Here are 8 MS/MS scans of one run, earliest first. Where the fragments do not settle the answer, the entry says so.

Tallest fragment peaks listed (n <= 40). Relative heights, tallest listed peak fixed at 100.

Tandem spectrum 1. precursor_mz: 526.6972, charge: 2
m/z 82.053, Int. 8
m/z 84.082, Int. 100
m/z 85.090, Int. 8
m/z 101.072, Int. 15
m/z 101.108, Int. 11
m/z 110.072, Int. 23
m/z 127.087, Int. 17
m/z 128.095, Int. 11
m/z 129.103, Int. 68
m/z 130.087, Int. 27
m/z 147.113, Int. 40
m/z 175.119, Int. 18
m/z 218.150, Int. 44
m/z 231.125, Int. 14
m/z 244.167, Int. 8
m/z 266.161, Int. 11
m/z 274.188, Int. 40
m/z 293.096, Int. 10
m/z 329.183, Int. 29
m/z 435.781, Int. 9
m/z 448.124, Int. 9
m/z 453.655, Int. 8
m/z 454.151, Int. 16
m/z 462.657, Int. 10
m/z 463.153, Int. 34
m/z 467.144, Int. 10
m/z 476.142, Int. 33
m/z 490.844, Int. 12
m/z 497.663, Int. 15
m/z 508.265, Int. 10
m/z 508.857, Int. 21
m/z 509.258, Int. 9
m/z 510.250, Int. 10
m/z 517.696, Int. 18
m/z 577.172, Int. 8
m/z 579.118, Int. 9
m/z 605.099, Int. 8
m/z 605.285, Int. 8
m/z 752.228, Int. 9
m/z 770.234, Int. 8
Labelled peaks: y1 147.113, y2 218.150, y5 605.285, y7++ 462.657, b2 266.161, y1-H2O 129.103, y1-NH3 130.087, y3-H2O 329.183, a1 101.108, precursor-H2O++ 517.696, imm. K-NH3 84.082, imm. H 110.072
Proposed peptide: KHEEEEAK with an iron(III) ion in place of three protons (+52.911 Da) (unlocalised) (confidence 0.90)

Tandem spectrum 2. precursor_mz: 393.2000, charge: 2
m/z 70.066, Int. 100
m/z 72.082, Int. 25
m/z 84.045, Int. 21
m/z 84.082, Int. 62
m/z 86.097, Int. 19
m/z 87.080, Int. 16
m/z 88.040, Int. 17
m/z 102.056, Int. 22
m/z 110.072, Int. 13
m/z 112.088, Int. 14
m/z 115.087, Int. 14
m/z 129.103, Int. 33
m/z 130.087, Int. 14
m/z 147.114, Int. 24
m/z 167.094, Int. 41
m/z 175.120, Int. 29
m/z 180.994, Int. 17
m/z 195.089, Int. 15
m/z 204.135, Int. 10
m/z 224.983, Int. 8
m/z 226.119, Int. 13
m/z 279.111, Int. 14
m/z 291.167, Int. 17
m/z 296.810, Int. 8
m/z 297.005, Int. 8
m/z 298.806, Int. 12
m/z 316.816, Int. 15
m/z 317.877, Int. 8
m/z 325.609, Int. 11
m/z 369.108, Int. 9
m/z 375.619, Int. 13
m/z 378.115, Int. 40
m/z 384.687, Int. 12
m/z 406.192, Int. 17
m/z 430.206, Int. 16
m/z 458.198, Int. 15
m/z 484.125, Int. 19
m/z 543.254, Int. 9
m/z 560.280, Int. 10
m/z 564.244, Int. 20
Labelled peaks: y1 147.114, y2 204.135, y5 560.280, b2 226.119, y1-H2O 129.103, y1-NH3 130.087, y5-NH3 543.254, b5-H2O 564.244, precursor-NH3++ 384.687, imm. P 70.066, imm. Q-NH3 84.045, imm. K-NH3 84.082
Proposed peptide: PQNQNGK (confidence 0.90)
Modifications: none
Calculated mass: 784.3828 Da
Intensity explained: 41%

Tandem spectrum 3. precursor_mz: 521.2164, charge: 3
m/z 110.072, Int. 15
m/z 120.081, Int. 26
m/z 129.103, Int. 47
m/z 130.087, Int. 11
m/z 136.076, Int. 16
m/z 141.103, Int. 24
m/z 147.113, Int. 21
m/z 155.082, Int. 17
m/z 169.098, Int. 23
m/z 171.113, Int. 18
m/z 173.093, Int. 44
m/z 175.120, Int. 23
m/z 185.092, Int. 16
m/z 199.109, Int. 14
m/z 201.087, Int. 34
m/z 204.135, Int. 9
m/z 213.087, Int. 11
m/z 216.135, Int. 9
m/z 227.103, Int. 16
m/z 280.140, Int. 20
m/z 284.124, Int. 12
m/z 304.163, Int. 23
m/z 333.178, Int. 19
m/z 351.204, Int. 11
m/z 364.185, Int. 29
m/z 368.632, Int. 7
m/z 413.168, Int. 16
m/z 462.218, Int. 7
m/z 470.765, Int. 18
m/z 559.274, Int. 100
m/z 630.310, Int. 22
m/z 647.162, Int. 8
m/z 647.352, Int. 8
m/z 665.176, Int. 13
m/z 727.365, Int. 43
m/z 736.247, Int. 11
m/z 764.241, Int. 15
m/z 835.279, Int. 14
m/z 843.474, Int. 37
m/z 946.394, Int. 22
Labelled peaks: y1 147.113, y3 333.178, y4 462.218, y5 559.274, y5++ 280.140, y6 630.310, y7 727.365, y7++ 364.185, b7 665.176, b8 764.241, b9 835.279, y1-H2O 129.103, y1-NH3 130.087, b7-H2O 647.162, a8 736.247, internal GPE 284.124, internal PEGE 413.168
Proposed peptide: AEAGPEGVAPAPEGEK + an iron(III) ion in place of three protons (+52.911 Da) (site open) (confidence 0.90)

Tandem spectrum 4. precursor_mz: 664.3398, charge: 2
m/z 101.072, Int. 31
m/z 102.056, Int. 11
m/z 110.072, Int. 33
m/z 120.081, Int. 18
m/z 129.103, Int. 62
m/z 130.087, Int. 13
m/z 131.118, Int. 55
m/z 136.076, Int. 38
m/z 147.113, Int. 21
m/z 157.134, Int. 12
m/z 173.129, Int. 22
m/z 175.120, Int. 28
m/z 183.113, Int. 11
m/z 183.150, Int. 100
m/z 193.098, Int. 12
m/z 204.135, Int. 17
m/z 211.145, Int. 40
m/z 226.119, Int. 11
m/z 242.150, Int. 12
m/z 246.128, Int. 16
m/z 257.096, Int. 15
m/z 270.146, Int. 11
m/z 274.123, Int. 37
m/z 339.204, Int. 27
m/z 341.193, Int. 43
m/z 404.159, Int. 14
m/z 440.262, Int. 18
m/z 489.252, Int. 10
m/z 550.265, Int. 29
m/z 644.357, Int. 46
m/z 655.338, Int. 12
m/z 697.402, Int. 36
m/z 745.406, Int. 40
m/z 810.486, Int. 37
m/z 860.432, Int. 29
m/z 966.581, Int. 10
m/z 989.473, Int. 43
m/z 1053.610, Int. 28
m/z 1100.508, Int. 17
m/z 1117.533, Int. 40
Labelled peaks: y1 175.120, y5 644.357, y6 745.406, y7 860.432, y8 989.473, y9 1117.533, b2 211.145, b3 339.204, y9-NH3 1100.508, y9-H2O++ 550.265, a2 183.150, precursor-H2O++ 655.338, internal PQ 226.119, internal LQ 242.150, imm. Q 101.072, imm. E 102.056
Proposed peptide: PLQEDTPQLMR (confidence 0.99)
Modifications: none
Calculated mass: 1326.6602 Da
Intensity explained: 47%

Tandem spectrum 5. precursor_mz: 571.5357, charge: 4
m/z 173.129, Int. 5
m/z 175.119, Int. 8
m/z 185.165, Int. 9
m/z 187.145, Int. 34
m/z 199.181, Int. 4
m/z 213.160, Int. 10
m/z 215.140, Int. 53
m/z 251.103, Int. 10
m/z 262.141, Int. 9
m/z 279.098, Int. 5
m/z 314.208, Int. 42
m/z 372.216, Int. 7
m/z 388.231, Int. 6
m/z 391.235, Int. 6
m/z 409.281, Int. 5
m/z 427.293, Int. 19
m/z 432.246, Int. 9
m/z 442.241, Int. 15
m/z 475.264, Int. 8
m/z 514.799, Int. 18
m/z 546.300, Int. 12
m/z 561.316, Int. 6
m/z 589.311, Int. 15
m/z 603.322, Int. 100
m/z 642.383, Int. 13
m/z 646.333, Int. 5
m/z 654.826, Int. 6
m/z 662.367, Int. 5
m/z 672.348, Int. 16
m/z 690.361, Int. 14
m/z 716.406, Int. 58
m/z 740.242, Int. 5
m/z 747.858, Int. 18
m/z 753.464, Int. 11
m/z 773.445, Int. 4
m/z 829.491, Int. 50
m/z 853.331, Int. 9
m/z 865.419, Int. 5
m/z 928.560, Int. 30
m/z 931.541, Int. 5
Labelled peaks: y2 262.141, y4 432.246, y6 642.383, y12++ 654.826, y14++ 747.858, b4 442.241, b5 589.311, b6 690.361, b6-H2O 672.348, a5 561.316, a6 662.367
Proposed peptide: RDVAFTVGEGEDHDIPIGIDK (confidence 0.90)
Modifications: none
Calculated mass: 2282.1179 Da
Intensity explained: 19%

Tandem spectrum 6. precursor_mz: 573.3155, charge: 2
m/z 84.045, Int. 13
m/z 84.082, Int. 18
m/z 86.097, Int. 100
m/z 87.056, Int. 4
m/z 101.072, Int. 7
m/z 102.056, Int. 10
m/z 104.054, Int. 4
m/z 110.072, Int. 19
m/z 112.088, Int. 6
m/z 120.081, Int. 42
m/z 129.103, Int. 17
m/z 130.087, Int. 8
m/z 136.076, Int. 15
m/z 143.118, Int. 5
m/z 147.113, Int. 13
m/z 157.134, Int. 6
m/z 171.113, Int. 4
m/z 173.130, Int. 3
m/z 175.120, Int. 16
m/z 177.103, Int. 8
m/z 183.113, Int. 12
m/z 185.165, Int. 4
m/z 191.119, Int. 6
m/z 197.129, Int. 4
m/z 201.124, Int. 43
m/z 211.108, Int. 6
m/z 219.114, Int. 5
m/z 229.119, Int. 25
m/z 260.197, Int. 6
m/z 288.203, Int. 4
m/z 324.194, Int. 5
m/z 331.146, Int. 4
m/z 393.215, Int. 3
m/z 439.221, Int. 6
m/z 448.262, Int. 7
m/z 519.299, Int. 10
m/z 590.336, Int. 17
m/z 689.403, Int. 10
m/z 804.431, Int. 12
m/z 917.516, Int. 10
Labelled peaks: y1 147.113, y2 260.197, y4 448.262, y5 519.299, y6 590.336, y7 689.403, y8 804.431, y9 917.516, b2 229.119, y1-H2O 129.103, y1-NH3 130.087, b2-H2O 211.108, b3-H2O 324.194, b4-H2O 439.221, a1 102.056, a2 201.124, internal VA-CO 143.118, internal VA 171.113, internal AAGM 331.146, imm. E-H2O 84.045, imm. K-NH3 84.082, imm. L/I 86.097, imm. M 104.054
Proposed peptide: EVLDVAAGMIK (confidence 0.99)
Modifications: none
Calculated mass: 1144.6162 Da
Intensity explained: 68%

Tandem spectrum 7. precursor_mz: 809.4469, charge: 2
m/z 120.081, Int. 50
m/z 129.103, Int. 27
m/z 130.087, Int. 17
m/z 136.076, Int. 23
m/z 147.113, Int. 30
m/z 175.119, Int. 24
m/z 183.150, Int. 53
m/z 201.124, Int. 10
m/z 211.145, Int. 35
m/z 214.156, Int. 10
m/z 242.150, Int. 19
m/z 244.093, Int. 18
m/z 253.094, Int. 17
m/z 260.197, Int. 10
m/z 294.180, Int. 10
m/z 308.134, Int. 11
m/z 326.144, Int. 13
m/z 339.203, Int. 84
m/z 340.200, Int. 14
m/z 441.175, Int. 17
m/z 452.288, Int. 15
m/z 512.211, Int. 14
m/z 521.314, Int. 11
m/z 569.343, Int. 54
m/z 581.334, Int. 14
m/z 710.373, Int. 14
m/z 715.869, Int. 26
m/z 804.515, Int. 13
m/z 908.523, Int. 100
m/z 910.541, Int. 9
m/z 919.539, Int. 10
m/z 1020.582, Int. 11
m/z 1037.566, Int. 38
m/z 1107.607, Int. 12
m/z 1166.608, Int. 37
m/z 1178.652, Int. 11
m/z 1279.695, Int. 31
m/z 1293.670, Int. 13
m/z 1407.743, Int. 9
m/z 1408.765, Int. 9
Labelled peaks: y1 175.119, y5 569.343, y8 908.523, y9 1037.566, y10 1166.608, y11 1279.695, y12 1407.743, b2 211.145, b3 339.203, b4 452.288, b5 581.334, b6 710.373, a2 183.150, internal LQ-CO 214.156, internal LQ 242.150
Proposed peptide: PLQLEEPLEPSPLR (confidence 0.99)
Modifications: none
Calculated mass: 1616.8774 Da
Intensity explained: 57%

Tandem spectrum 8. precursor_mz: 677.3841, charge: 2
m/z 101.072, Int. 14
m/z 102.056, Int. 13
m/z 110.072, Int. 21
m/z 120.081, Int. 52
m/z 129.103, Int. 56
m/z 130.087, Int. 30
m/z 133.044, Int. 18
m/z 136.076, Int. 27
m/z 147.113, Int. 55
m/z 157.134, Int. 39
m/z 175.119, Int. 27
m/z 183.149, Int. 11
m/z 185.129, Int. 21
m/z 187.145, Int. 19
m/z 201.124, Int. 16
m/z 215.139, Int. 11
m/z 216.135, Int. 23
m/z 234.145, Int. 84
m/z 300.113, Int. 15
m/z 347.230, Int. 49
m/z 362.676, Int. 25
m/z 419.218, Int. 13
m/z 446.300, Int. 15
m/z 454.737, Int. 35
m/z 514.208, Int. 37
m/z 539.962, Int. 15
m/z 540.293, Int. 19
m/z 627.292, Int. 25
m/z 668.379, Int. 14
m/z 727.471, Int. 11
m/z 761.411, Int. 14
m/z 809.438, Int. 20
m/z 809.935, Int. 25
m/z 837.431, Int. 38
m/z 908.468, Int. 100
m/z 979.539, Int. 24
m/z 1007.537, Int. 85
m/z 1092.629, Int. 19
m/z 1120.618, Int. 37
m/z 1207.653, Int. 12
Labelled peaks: y1 147.113, y2 234.145, y3 347.230, y4 446.300, y7 727.471, b2 300.113, b4 514.208, b5 627.292, b6++ 362.676, b7 837.431, b7++ 419.218, b8 908.468, b8++ 454.737, b9 1007.537, b10 1120.618, b11 1207.653, y1-H2O 129.103, y1-NH3 130.087, y2-H2O 216.135, a7 809.438, a9 979.539, a10 1092.629, precursor-H2O++ 668.379, internal LA-CO 157.134, internal LA 185.129, internal LS 201.124
Proposed peptide: C[+39.9949]RVDLPLAVLSK (confidence 0.75)

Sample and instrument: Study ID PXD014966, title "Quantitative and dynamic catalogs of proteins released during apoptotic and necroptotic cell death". The material is from Homo sapiens. Digested with trypsin. MS2 fragmentation method: HCD.